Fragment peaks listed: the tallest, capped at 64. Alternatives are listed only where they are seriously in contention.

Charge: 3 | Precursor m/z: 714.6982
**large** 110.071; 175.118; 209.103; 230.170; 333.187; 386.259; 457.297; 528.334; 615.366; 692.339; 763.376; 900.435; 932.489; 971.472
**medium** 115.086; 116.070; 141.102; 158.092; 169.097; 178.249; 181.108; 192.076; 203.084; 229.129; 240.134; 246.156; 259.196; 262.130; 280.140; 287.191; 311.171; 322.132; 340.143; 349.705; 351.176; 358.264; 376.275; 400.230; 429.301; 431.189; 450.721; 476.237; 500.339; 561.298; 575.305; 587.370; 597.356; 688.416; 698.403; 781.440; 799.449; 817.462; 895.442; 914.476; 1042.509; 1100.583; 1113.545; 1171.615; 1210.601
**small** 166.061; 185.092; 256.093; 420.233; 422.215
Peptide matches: {"[TMT6plex]-GVAASTTDPAAAHAMLDSAR": "99%"}
PTMs: a TMT 6/10/11-plex tag on the N-terminus | Chemical formula: C86[13C]4H149N26[15N]O31S | Calculated mass: 2141.0738 Da | Matched intensity: 89% | Bonds covered: 17 of 19 | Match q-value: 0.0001 | Protein match: Talin-2 (TLN2, Q9Y4G6) | Position in protein: 1139-1158 | Protein's organism: Homo sapiens | Observed mass: 2141.073 Da
Fragment assignments: immonium H at 110.071 | internal PA-CO at 141.102 | y(1)-NH3 at 158.092 | internal PA at 169.097 | y(1) at 175.118 | internal AH-CO at 181.108 | internal AM at 203.084 | internal AH at 209.103 | y(2)-NH3 at 229.129 | tag ion at 230.170 | internal PAA at 240.134 | y(2) at 246.156 | a(1) at 259.196 | internal AAH at 280.140 | b(1) at 287.191 | internal PAAA at 311.171 | y(3) at 333.187 | internal HAM at 340.143 | internal AAAH at 351.176 | a(2) at 358.264 | b(2) at 386.259 | a(3) at 429.301 | y(4)-NH3 at 431.189 | y(8)++ at 450.721 | b(3) at 457.297 | a(4) at 500.339 | b(4) at 528.334 | y(5) at 561.298 | a(5) at 587.370 | b(5)-H2O at 597.356 | b(5) at 615.366 | y(6) at 692.339 | b(6)-H2O at 698.403 | y(7) at 763.376 | b(7)-H2O at 799.449 | b(7) at 817.462 | y(8) at 900.435 | b(8)-H2O at 914.476 | b(8) at 932.489 | y(9) at 971.472 | y(10) at 1042.509 | b(10) at 1100.583 | y(11) at 1113.545 | b(11) at 1171.615 | y(12) at 1210.601

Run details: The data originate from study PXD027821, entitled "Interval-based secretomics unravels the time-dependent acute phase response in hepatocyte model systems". This one is from Homo sapiens. Sample conditions: material: secretome (cell culture supernatant). enzyme=trypsin. Spectra were acquired on Q Exactive.